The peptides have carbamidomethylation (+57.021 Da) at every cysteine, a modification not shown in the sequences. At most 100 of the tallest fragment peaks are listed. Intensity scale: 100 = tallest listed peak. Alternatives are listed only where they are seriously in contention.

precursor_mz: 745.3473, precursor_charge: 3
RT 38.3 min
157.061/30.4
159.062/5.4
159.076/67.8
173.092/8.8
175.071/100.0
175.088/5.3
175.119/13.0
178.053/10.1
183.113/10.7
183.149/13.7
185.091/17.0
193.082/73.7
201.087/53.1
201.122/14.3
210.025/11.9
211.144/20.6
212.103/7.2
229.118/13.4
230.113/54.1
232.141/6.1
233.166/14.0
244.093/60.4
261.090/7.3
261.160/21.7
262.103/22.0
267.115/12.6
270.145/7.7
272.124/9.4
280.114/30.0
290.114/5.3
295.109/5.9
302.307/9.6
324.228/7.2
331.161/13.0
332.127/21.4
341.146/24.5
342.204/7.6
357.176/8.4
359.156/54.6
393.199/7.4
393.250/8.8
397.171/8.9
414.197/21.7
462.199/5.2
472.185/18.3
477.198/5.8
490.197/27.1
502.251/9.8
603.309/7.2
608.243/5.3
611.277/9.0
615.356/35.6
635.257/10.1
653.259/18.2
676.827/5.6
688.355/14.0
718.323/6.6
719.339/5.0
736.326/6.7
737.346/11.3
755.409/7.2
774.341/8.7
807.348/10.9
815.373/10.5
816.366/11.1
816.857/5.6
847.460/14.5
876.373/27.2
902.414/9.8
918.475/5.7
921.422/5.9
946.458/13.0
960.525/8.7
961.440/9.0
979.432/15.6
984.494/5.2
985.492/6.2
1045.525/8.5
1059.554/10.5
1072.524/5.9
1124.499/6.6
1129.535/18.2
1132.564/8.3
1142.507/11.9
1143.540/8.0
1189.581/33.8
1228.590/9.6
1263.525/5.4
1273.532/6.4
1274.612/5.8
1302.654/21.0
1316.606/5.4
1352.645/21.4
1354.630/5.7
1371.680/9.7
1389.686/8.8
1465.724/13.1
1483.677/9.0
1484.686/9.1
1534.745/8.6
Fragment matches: y2 +SS = 193.082, y3 +S = 280.114, y4 +L = 393.199, b2 +SA = 159.076, b3 +A = 230.113, b4 +E = 359.156, b5 +M = 490.197, b6 +Y = 653.259, b12 = 1263.525, b18++ = 921.422, y2-H2O = 175.071, y3-H2O = 262.103, b3-H2O = 212.103, b4-H2O = 341.146, b5-H2O = 472.185, b16-H2O++ = 807.348, a4 = 331.161, a5 = 462.199, internal AAE = 272.124, internal PLL = 324.228, internal AEM = 332.127
Match: SAAEMYGSVTEHPSPSPLLSSS
Estimated confidence: highly likely, 90%
Modified residues: none
Elemental formula: C95H148N24O36S
Mass error: -0.4 ppm
Source protein: Heterogeneous nuclear ribonucleoproteins C1/C2 (HNRNPC, P07910)
Location: 100-121
Taxon: Homo sapiens
Measured neutral mass: 2233.020 Da
Termini: one end was not made by the enzyme

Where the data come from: The origin of the sample is Homo sapiens. The study purifies native 40S hnRNP particles from human cells and defines their protein composition by label-free quantitative mass spectrometry. It also analyses the hnRNP C-3xFLAG interactome by immunoprecipitation with and without RNase A treatment. The digest was prepared with trypsin.